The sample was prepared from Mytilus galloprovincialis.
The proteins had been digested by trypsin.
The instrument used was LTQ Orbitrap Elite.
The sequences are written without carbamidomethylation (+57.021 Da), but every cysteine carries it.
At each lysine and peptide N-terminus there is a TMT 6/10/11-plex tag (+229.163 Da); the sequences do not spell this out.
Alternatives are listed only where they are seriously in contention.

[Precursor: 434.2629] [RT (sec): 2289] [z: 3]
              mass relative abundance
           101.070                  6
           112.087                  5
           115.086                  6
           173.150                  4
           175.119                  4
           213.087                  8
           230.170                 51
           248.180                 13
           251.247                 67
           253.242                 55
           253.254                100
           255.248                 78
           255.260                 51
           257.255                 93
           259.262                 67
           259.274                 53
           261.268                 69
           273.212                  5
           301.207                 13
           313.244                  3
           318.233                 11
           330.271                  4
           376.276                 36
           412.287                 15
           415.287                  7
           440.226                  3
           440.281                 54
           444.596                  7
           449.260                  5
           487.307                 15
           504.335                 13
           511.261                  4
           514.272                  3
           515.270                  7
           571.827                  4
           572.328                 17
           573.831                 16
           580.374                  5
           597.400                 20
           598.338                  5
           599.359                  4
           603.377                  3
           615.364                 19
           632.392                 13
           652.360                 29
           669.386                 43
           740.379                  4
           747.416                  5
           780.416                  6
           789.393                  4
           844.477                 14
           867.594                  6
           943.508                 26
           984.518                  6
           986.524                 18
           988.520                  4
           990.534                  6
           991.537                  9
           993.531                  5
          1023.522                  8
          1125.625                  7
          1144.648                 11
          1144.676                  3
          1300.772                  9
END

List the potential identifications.
ARPDQQK, firm

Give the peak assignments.
101.070 is Imm-Q; 112.087 is Imm-R-NH3; 230.170 is cleaved tag; 273.212 is a1; 301.207 is b1; 376.276 is y1; 440.281 is b2-NH3; 487.307 is y2-NH3; 504.335 is y2; 615.364 is y3-NH3; 632.392 is y3; 652.360 is b4-NH3; 669.386 is b4; 747.416 is y4; 780.416 is b5-NH3; 844.477 is y5; 1300.772 is parent

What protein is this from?
Arp2/3 complex 34 kDa subunit (MGAL_10B049048, A0A8B6CTE1), residues 280 to 286.

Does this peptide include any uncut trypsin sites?
Zero.

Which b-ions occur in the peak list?
b1 and b4.

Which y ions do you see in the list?
y1, y2, y3, y4 and y5.